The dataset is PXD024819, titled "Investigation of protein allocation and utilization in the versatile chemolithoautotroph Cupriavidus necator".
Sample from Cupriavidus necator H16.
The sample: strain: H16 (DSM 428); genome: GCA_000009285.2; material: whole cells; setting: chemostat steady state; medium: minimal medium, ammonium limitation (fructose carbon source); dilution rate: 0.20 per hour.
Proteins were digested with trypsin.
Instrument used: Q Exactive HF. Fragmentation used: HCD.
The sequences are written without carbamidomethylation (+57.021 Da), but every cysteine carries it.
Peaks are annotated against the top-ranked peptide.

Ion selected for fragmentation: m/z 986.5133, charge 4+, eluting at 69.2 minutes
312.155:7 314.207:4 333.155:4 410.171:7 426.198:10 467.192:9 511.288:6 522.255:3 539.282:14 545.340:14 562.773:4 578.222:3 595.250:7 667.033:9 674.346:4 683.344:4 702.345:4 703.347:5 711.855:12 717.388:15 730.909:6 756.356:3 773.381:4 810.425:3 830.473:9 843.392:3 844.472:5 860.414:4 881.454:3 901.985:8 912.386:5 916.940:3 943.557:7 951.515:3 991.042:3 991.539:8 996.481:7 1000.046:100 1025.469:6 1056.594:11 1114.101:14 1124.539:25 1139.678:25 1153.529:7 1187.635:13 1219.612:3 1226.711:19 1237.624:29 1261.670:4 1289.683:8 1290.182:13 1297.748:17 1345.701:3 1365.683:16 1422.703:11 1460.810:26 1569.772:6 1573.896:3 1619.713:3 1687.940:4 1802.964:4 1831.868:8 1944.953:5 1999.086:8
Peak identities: 545.340 (y4), 717.388 (y6), 830.473 (y7), 943.557 (y8), 1139.678 (y10), 1226.711 (y11), 1297.748 (y12), 1460.810 (y13), 730.909 (y13^2), 1573.896 (y14), 1687.940 (y15), 844.472 (y15^2), 1802.964 (y16), 901.985 (y16^2), 951.515 (y17^2), 1999.086 (y18), 1000.046 (y18^2), 667.033 (y18^3), 1056.594 (y19^2), 1114.101 (y20^2), 1187.635 (y21^2), 1289.683 (y23^2), 314.207 (b3), 810.425 (b7), 881.454 (b8), 996.481 (b9), 1124.539 (b10), 562.773 (b10^2), 1237.624 (b11), 1365.683 (b12), 683.344 (b12^2), 1422.703 (b13), 711.855 (b13^2), 1569.772 (b14), 1831.868 (b16), 1944.953 (b17), 991.042 (y18-H2O^2), 991.539 (y18-NH3^2), 1219.612 (b11-H2O), 674.346 (b12-H2O^2), 703.347 (b13-NH3^2), 312.155 (internal-PVD), 333.155 (internal-QGF), 410.171 (internal-FFD), 426.198 (internal-PVDN), 467.192 (internal-GFFD), 539.282 (internal-PVDNI), 702.345 (internal-PVDNIY), 1290.182 (y23^2 M+1)
Putative peptide: VLTMDLHADQIQGFFDIPVDNIYASPVLLGDLREK
Certainty: near certain, 99%
Formula: C179H280N44O54S
Calculated mass: 3942.0237 Da
Matched intensity: 90%
Protein: Ribose-phosphate pyrophosphokinase (prsA, Q0KEP8)
Observed mass: 3942.024 Da
Order taken from the database: V1-T3, M4-H7, P26-V27, G30-D31, L32-K35